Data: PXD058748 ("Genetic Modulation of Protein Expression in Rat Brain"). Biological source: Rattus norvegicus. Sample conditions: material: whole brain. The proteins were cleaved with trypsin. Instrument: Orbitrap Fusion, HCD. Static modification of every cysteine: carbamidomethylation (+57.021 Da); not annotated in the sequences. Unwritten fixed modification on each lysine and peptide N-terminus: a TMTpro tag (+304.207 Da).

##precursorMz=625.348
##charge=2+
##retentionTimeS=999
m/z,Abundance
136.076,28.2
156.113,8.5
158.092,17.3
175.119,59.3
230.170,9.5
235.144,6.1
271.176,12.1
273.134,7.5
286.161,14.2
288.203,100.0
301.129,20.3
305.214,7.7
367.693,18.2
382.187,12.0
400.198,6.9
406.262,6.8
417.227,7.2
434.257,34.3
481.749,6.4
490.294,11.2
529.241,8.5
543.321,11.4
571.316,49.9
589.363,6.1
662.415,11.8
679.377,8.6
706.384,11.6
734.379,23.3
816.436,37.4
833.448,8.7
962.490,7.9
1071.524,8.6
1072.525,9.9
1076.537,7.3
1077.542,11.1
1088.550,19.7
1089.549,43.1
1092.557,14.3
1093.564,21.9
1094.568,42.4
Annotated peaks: y_1 = 175.12; y_2 = 288.20; y_5 = 679.38; y_6 = 816.44; b_1 = 434.26; b_2 = 571.32; b_3 = 734.38; b_4 = 833.45; b_4++ = 417.23; b_5 = 962.49; b_5++ = 481.75; y_1-NH3 = 158.09; y_2-NH3 = 271.18; a_1 = 406.26; a_2 = 543.32; a_3 = 706.38; int. HY-CO = 273.13; int. HY = 301.13; int. HYV = 400.20; int. HYVE = 529.24; Imm-Y = 136.08; whole tag = 305.21
Rank 1: EHYVELR - confident
PTMs: only the fixed ones; Calculated mass: 1248.6787 Da; Explained intensity: 64%; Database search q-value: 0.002; Species: Rattus norvegicus; Order not shown by the fragments: none